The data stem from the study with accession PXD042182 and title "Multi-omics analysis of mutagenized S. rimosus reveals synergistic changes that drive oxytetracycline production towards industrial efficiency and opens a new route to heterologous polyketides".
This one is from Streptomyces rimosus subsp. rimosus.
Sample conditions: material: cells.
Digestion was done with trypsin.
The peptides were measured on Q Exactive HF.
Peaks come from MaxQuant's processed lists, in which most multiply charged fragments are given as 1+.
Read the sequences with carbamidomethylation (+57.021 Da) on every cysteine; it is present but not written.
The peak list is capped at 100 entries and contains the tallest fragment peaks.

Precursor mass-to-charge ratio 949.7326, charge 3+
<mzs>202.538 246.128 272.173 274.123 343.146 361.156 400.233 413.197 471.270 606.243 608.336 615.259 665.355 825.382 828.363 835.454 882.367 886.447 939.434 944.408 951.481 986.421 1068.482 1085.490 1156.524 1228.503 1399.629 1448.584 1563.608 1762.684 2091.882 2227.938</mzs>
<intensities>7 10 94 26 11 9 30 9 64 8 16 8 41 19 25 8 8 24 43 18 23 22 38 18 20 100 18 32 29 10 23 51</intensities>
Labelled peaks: 272.17 = y2, 400.23 = y3, 471.27 = y4, 608.34 = y5, 665.36 = y6, 825.38 = y7, 413.20 = y7^2+, 939.43 = y8, 1068.48 = y9, 1228.50 = y10, 1448.58 = y12, 1563.61 = y13, 1762.68 = y15, 2227.94 = y20, 274.12 = b2, 361.16 = b3, 828.36 = b7, 986.42 = b9, 1085.49 = b10, 1156.52 = b11, 1399.63 = b13, 606.24 = y10-NH3^2+, 343.15 = b3-H2O, 246.13 = a2
Top hit: ICSVCHAGTVAQDGYCENCGHAQPR
Chance of being right: 0.99
Mods: only the fixed ones | Monoisotopic mass: 2846.1741 Da | Error: +0.6 ppm | Backbone bonds with an ion: 18 of 24 | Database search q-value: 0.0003 | Protein match: PPM-type phosphatase domain-containing protein (SRIMR7_26725, A0ABY3Z600) | Residues: 291-315 | Neutral mass: 2846.176 Da | Stretches of unproven order: I1-C2, V4-C5, H6-A7, G8-T9, G14-Y15, P24-R25